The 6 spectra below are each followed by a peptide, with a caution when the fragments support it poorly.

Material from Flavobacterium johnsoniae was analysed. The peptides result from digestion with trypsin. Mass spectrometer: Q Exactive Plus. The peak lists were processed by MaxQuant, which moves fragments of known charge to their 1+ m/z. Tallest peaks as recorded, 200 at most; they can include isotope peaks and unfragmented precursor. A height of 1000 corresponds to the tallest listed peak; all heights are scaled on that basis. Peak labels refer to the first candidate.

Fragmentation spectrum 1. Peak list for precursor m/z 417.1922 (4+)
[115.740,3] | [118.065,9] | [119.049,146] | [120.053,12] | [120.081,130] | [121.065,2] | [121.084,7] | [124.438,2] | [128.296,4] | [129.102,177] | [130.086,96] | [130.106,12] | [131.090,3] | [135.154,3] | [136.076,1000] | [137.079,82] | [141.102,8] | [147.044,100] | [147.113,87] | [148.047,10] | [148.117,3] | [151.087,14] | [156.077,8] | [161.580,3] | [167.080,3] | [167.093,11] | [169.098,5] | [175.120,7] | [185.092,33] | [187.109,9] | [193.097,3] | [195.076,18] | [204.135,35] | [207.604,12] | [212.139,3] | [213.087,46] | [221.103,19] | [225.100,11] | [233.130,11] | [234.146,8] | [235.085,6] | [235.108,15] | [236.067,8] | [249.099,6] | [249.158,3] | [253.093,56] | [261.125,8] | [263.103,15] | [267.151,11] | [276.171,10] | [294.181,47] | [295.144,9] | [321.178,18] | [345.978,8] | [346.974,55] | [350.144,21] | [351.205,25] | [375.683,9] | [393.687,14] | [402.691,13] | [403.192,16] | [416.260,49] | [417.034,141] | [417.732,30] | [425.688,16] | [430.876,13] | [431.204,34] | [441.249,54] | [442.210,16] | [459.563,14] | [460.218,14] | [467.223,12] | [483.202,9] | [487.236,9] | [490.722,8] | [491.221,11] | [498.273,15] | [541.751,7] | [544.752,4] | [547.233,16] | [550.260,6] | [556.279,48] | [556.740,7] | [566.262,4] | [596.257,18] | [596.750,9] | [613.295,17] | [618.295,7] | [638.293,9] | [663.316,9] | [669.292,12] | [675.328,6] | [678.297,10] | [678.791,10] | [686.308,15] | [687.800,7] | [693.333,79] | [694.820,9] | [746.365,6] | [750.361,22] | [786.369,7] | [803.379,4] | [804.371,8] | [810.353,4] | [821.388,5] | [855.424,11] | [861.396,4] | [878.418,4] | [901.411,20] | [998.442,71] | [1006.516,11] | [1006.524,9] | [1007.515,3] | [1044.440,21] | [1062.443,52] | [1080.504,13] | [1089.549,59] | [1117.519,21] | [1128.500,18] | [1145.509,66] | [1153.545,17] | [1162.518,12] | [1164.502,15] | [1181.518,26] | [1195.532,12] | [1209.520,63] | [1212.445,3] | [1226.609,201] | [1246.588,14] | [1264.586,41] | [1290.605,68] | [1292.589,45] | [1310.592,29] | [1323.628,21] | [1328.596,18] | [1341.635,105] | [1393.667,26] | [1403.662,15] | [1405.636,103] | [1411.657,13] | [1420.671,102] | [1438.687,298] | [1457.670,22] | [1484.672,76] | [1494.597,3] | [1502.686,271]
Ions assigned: 147.113 is y(1) +K; 294.181 is y(2) +F; 441.249 is y(3) +F; 556.279 is y(4) +D; 750.361 is y(5) +H[Carbamidomethyl]; 375.683 is y(5)^2; 878.418 is y(6) +Q; 1006.516 is y(7) +K; 1153.545 is y(8) +M[Oxidation]; 1290.605 is y(9) +H; 430.876 is y(9)^3; 1405.636 is y(10) +D; 1502.686 is y(11) +P; 261.125 is b(2) +YP; 129.102 is y(1)-H2O; 130.086 is y(1)-NH3; 276.171 is y(2)-H2O; 861.396 is y(6)-NH3; 1089.549 is y(8)-CH4SO; 1226.609 is y(9)-CH4SO; 1341.635 is y(10)-CH4SO; 1438.687 is y(11)-CH4SO; 1484.672 is y(11)-H2O; 547.233 is b(8)-NH3^2; 233.130 is a(2); 185.092 is internal PD-CO; 213.087 is internal PD; 225.100 is internal DH-CO; 235.108 is internal DF-CO; 253.093 is internal DH; 263.103 is internal DF; 267.151 is internal FF-CO; 295.144 is internal FF; 350.144 is internal PDH; 120.081 is immonium F; 136.076 is immonium Y; 121.084 is immonium F isotope; 130.106 is y(1)-H2O isotope; 131.090 is y(1)-NH3 isotope; 137.079 is immonium Y isotope; 148.117 is y(1) isotope; 1007.515 is y(7) isotope
Peptide call: YPDHM[Oxidation]KQH[Carbamidomethyl]DFFK [30%]; or YPDHM[Oxidation]K[Carbamidomethyl]QHDFFK [25%]; or YPDHM[Oxidation]KQHD[Carbamidomethyl]FFK [10%]
Same sequence; the site is what is uncertain.

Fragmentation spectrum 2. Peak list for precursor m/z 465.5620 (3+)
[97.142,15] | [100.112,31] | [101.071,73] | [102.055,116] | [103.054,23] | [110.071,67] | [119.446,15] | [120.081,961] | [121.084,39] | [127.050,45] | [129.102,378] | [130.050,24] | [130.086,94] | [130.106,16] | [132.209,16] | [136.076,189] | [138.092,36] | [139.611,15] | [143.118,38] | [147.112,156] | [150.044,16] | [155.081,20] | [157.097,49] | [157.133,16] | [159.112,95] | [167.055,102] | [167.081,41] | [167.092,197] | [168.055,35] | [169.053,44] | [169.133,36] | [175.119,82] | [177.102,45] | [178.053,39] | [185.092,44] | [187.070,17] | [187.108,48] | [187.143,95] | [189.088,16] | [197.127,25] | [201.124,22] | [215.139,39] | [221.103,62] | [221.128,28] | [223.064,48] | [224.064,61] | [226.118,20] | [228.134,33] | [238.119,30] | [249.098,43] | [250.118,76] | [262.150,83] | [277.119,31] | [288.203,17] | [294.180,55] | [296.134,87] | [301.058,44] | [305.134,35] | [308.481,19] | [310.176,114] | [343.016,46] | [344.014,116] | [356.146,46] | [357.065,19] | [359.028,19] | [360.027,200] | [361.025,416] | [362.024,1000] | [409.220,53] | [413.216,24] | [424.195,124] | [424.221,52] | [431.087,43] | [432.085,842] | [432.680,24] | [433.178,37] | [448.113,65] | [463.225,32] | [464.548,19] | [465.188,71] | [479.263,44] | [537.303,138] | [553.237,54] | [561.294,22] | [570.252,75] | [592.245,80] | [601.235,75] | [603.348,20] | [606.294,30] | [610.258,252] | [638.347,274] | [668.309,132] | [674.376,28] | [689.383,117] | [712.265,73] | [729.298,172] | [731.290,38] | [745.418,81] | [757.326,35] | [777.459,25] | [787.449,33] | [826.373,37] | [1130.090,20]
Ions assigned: 147.112 is y(1) +K; 310.176 is y(2) +Y; 424.221 is y(3) +N; 537.303 is y(4) +L; 638.347 is y(5) +T; 296.134 is b(2) +[Carbamidomethyl]-HT; 424.195 is b(4) +AG; 553.237 is b(5) +E; 277.119 is b(5)^2; 610.258 is b(6) +G; 757.326 is b(7) +F; 129.102 is y(1)-H2O; 130.086 is y(1)-NH3; 413.216 is y(7)-NH3^2; 592.245 is b(6)-H2O; 167.092 is a(1); 102.055 is immonium E; 110.071 is immonium H; 120.081 is immonium F; 136.076 is immonium Y; 121.084 is immonium F isotope; 130.106 is y(1)-H2O isotope
Peptide call: [Carbamidomethyl]-HTAGEGFTLNYK [40%]; or H[Carbamidomethyl]TAGEGFTLNYK [30%]
Same sequence; the site is what is uncertain.

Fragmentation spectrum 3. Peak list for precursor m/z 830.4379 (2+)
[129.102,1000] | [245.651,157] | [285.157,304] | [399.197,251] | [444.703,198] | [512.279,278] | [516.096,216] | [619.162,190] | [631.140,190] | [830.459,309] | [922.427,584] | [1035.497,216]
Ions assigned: 922.427 is y(8); 1035.497 is y(9) +I; 285.157 is b(2) +[Carbamidomethyl]-VQ; 399.197 is b(3) +N; 512.279 is b(4) +L; 129.102 is a(1)
Peptide call: [Carbamidomethyl]-VQNLLIGEAFDDLR [40%]

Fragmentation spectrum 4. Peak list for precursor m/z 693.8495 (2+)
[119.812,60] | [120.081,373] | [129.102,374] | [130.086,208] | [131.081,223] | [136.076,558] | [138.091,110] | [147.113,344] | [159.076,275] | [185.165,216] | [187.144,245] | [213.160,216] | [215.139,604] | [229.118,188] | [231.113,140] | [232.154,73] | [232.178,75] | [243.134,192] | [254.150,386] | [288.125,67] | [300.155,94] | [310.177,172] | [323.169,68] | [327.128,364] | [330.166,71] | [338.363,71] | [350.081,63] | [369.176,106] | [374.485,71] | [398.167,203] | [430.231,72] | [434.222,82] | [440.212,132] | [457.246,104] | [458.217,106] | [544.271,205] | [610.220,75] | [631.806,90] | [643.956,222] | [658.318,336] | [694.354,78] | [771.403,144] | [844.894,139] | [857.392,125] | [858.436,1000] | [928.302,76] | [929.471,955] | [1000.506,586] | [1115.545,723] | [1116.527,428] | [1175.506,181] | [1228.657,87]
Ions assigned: 147.113 is y(1) +K; 310.177 is y(2) +Y; 457.246 is y(3) +F; 544.271 is y(4) +S; 658.318 is y(5) +N; 771.403 is y(6) +I; 858.436 is y(7) +S; 929.471 is y(8) +A; 1000.506 is y(9) +A; 1115.545 is y(10) +D; 159.076 is b(2) +GT; 458.217 is b(5) +IDA; 129.102 is y(1)-H2O; 130.086 is y(1)-NH3; 254.150 is b(3)-H2O; 369.176 is b(4)-H2O; 440.212 is b(5)-H2O; 131.081 is a(2); 430.231 is a(5); 187.144 is internal TI-CO; 215.139 is internal TI; 229.118 is internal ID; 300.155 is internal IDA; 330.166 is internal TID; 120.081 is immonium F; 136.076 is immonium Y
Peptide call: GTIDAASINSFYK [99%]

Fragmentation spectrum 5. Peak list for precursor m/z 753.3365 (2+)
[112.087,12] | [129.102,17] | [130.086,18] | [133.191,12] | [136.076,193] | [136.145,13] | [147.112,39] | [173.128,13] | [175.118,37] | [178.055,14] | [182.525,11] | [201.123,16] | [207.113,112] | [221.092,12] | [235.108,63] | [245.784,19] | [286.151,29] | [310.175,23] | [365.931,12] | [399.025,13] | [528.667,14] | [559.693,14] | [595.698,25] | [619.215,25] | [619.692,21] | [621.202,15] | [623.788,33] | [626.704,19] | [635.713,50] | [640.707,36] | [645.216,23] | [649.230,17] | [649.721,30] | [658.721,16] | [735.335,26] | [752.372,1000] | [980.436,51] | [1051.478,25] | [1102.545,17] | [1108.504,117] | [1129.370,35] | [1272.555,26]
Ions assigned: 147.112 is y(1) +K; 310.175 is y(2) +Y; 980.436 is y(8); 1051.478 is y(9) +A; 1108.504 is y(10) +G; 235.108 is b(2) +AY; 129.102 is y(1)-H2O; 130.086 is y(1)-NH3; 735.335 is y(6)-NH3; 207.113 is a(2); 221.092 is internal YG; 136.076 is immonium Y
Peptide call: AYYGANNQNEAYK [99%]

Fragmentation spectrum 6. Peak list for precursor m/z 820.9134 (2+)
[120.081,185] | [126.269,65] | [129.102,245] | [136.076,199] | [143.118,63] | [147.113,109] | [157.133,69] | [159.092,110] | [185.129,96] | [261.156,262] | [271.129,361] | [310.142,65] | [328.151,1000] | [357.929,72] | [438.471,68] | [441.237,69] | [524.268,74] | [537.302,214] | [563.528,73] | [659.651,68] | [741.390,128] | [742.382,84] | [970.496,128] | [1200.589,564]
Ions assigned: 147.113 is y(1) +K; 261.156 is y(2) +N; 537.302 is y(4) +YI; 741.390 is y(6) +GF; 970.496 is y(8) +TQ; 1200.589 is y(10) +TE; 271.129 is b(2) +[Formyl]-EL; 328.151 is b(3) +G; 441.237 is b(4) +I; 129.102 is y(1)-H2O; 310.142 is b(3)-H2O; 524.268 is b(5)-H2O; 120.081 is immonium F; 136.076 is immonium Y
Peptide call: [Formyl]-ELGITETQGFYINK [90%]